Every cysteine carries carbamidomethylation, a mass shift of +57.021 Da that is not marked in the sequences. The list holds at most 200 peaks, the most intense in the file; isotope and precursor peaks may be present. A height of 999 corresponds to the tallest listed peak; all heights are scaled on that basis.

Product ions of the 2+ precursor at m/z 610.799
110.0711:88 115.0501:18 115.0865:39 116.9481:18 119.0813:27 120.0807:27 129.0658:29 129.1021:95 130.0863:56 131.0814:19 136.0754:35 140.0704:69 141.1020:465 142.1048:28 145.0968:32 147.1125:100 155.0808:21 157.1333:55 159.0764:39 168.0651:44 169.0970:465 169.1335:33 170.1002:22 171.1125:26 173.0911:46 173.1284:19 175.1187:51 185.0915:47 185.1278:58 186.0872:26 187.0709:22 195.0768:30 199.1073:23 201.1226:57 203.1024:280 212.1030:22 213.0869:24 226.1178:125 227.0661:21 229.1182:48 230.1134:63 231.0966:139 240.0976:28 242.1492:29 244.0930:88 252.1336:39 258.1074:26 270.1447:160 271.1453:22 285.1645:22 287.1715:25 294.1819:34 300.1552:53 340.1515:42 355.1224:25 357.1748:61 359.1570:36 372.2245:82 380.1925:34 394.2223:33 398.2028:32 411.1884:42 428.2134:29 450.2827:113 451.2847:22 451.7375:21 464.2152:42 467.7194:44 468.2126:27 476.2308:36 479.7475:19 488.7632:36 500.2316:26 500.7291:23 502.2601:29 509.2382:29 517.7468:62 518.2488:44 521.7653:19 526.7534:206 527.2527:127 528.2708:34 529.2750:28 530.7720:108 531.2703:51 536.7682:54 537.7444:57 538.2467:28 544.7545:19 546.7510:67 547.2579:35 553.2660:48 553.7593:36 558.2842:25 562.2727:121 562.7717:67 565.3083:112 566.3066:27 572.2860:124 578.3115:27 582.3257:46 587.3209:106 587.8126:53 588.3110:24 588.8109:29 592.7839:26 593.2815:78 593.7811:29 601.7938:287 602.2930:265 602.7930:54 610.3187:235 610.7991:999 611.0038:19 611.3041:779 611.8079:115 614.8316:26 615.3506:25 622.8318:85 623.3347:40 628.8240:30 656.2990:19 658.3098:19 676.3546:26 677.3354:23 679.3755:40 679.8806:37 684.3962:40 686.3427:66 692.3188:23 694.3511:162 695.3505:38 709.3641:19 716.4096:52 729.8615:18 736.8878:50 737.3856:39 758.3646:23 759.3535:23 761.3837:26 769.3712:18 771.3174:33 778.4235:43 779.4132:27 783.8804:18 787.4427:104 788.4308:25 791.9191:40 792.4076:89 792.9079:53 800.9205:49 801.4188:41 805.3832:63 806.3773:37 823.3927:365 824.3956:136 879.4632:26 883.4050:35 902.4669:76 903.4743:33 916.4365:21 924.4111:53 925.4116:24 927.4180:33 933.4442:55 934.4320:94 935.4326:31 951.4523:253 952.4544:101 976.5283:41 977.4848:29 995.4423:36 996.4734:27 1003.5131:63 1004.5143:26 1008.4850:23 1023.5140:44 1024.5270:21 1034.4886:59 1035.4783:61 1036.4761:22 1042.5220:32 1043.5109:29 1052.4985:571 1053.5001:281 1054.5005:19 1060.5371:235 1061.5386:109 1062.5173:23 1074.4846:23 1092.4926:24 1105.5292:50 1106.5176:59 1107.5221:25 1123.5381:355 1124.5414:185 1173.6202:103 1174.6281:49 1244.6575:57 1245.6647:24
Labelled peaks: 147.11 = y1 +K, 294.18 = y2 +F, 450.28 = y3 +R, 565.31 = y4 +D, 694.35 = y5 +E, 823.39 = y6 +E, 951.45 = y7 +Q, 476.23 = y7++, 1052.50 = y8 +T, 526.75 = y8++, 1123.54 = y9 +A, 562.27 = y9++, 169.10 = b2 +PA, 270.14 = b3 +T, 398.20 = b4 +Q, 771.32 = b7 +EED, 927.42 = b8 +R, 464.22 = b8++, 1074.48 = b9 +F, 537.74 = b9++, 129.10 = y1-H2O, 130.09 = y1-NH3, 805.38 = y6-H2O, 933.44 = y7-H2O, 934.43 = y7-NH3, 467.72 = y7-NH3++, 1034.49 = y8-H2O, 1035.48 = y8-NH3, 517.75 = y8-H2O++, 1105.53 = y9-H2O, 1106.52 = y9-NH3, 553.27 = y9-H2O++, 553.76 = y9-NH3++, 252.13 = b3-H2O, 380.19 = b4-H2O, 509.24 = b5-H2O, 141.10 = a2, 242.15 = a3, 601.79 = precursor-H2O++, 610.80 = precursor++, 145.10 = int AT-CO, 155.08 = int AT-H2O, 173.09 = int AT, 212.10 = int TQ-H2O, 230.11 = int TQ, 240.10 = int QE-H2O, 258.11 = int QE, 359.16 = int TQE, 120.08 = imm(F), 142.10 = a2 iso1, 170.10 = b2 iso1, 271.15 = b3 iso1, 451.28 = y3 iso1, 518.25 = y8-H2O++ iso1, 527.25 = y8++ iso1, 538.25 = b9++ iso1, 562.77 = y9++ iso1, 566.31 = y4 iso1, 602.29 = precursor-H2O++ iso1, 602.79 = precursor-H2O++ iso2, 611.30 = precursor++ iso1, 611.81 = precursor++ iso2, 695.35 = y5 iso1, 824.40 = y6 iso1, 935.43 = y7-NH3 iso1, 952.45 = y7 iso1, 1036.48 = y8-NH3 iso1, 1053.50 = y8 iso1, 1054.50 = y8 iso2, 1107.52 = y9-NH3 iso1, 1124.54 = y9 iso1
Sequence: PATQEEDRFK
Estimated confidence: 0.99
Other candidates: none in contention
Modified residues: none
Chemical formula: C52H81N15O19
Share of listed intensity explained: 59%
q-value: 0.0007
Source protein: MAGUK p55 subfamily member 3 (Mpp3, O88910)
Position in protein: 216-225
Organism: Mus musculus

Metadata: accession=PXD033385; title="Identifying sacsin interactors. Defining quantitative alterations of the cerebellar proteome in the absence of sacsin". The study covers Homo sapiens and Mus musculus. The digestion used trypsin. Fragmentation = HCD.